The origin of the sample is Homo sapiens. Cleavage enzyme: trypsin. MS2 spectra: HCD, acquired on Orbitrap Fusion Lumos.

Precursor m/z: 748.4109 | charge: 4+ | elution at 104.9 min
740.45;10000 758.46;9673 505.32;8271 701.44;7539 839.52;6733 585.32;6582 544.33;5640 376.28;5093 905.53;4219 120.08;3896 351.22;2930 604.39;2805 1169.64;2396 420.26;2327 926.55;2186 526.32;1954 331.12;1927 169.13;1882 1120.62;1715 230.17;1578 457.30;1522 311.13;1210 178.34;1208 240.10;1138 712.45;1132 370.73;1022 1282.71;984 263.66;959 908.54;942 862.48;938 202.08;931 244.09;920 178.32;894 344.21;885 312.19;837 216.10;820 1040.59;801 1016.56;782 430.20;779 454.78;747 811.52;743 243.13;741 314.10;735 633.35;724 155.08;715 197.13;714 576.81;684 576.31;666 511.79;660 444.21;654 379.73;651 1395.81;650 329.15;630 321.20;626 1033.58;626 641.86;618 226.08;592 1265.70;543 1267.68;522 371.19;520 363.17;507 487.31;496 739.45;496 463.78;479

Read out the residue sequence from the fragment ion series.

Neutral precursor mass: 2989.614 Da, from m/z 748.4109 at charge 4+.

Reading the y ions from the C-terminus, with water plus a proton (19.018) as the start:
y1 376.28: +357.26 = K(+229.16)
y2 505.32: +129.04 = E
y3 604.39: +99.07 = V
y4 701.44: +97.05 = P
y5 758.46: +57.02 = G
y6 905.53: +147.07 = F
y7 1033.58: +128.05 = Q
y8 1120.62: +87.04 = S
y9 1267.68: +147.06 = F
From the last y ion up to MH+: 1722.94 = an unassigned stretch

With a proton (1.007) as the starting point, the b ladder from the N-terminus reads:
b1 344.21: +343.20 = N with the terminal +229.16
b2 457.30: +113.09 = L/I
b3 544.33: +87.03 = S
b5 740.45: +196.12 = tentatively P + V, order unknown
b6 839.52: +99.07 = V
b7 926.55: +87.03 = S
b8 1040.59: +114.04 = N
b9 1169.64: +129.05 = E
b10 1282.71: +113.07 = L/I
b11 1395.81: +113.10 = L/I

Between the cleavages of b 1395.81 and y 1267.68, by the precursor mass: 328.14 = an unassigned stretch

Putting the steps together: [+229.1629]-NLS(196.12 Da)VSNELL(328.14 Da)FSQFGPVEK[+229.1629]. This is not a full sequence. Leu and Ile weigh the same, so both are written L.

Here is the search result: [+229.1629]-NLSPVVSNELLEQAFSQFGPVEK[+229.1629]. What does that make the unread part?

196.12: PV, 196.121 by calculation
328.14: EQA, 328.138 by calculation
Total: 2989.617 Da calculated, 2989.614 Da from the precursor.

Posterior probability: 0.99
Marked peaks: y1 (376.28), y2 (505.32), y3 (604.39), y4 (701.44), y4(2+) (351.22), y5 (758.46), y5(2+) (379.73), y6 (905.53), y7 (1033.58), y8 (1120.62), y9 (1267.68), b1 (344.21), b2 (457.30), b3 (544.33), b5 (740.45), b6 (839.52), b7 (926.55), b8 (1040.59), b9 (1169.64), b10 (1282.71), b11 (1395.81), y2-H2O (487.31), y5-H2O(2+) (370.73), y7-NH3 (1016.56), b3-H2O (526.32), b7-H2O (908.54), b10-NH3 (1265.70), a5 (712.45), a6 (811.52), int. GP (155.08), int. PV-CO (169.13), int. PV (197.13), int. SN (202.08), int. SQ (216.10), int. NE-H2O (226.08), int. EL (243.13), int. NE (244.09), int. EQA-H2O (311.13), int. EQA (329.15), int. SNE (331.12), int. FSQ (363.17), int. LEQ (371.19), int. VSNE (430.20), int. SNEL (444.21), Imm-F (120.08), tag ion (230.17)